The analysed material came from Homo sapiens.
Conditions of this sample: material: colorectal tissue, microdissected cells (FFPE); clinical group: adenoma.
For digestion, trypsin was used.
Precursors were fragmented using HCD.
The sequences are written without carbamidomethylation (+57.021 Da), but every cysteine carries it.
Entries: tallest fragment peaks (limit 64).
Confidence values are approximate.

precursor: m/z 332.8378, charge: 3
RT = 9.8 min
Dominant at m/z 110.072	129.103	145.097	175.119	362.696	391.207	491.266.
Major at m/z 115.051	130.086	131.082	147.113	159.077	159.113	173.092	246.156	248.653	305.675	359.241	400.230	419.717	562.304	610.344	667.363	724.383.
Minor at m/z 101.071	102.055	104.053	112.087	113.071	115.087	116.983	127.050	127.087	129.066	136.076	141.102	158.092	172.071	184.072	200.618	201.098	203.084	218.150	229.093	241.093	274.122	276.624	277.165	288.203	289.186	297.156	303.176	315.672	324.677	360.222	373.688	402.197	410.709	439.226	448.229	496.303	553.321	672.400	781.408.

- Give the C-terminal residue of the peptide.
  R = arginine.

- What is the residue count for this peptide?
  Number of residues: 12.

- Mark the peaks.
  110.07: imm(H), 175.12: y1, 391.21: y9++, 362.70: y8++, 131.08: a2, 159.08: b2, 246.16: y2, 359.24: y3, 419.72: y10++, 115.05: GG internal, 248.65: y4++, 305.68: y6++, 667.36: y7, 724.38: y8, 610.34: y6, 553.32: y5, 172.07: GGG internal, 277.17: y5++, 496.30: y4, 448.23: y11++, 158.09: y1-NH3, 781.41: y9, 229.09: GGGG internal, 112.09: imm(R-NH3)

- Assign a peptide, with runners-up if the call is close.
  TGGGGGGGHLAR - 99%

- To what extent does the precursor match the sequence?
  Calculated m/z 332.8372 implies an error of +1.9 ppm.